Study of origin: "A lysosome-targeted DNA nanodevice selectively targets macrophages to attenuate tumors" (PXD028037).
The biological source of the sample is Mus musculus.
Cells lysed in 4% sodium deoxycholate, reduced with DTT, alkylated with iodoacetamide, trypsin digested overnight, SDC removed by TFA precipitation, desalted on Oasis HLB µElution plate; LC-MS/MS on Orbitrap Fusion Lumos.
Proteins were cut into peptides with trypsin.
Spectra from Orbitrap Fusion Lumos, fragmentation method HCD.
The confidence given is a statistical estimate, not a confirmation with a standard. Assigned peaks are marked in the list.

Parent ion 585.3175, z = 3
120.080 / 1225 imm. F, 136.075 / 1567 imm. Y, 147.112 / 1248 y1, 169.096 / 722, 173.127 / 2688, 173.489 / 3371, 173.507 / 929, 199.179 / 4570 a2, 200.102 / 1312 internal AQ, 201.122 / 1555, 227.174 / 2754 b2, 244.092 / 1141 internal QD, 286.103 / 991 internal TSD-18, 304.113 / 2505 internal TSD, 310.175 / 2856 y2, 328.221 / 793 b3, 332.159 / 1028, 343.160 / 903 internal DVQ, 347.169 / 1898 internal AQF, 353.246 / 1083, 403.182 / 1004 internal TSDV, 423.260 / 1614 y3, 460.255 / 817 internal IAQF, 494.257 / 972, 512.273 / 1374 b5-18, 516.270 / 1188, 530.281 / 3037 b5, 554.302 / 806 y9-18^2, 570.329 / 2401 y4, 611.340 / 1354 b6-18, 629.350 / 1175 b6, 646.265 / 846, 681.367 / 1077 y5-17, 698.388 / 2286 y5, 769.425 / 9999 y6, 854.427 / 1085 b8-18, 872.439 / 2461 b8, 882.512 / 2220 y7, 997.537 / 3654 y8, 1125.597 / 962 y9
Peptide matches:
  LLTSDVQDIAQFLYK, probability 0.99
Modified residues: none
Calculated monoisotopic mass: 1752.9298 Da
Matched intensity: 81%
Bonds covered: 12 of 14
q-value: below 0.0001
Protein's organism: Mus musculus
Order not fixed by the main ion series: S4-D5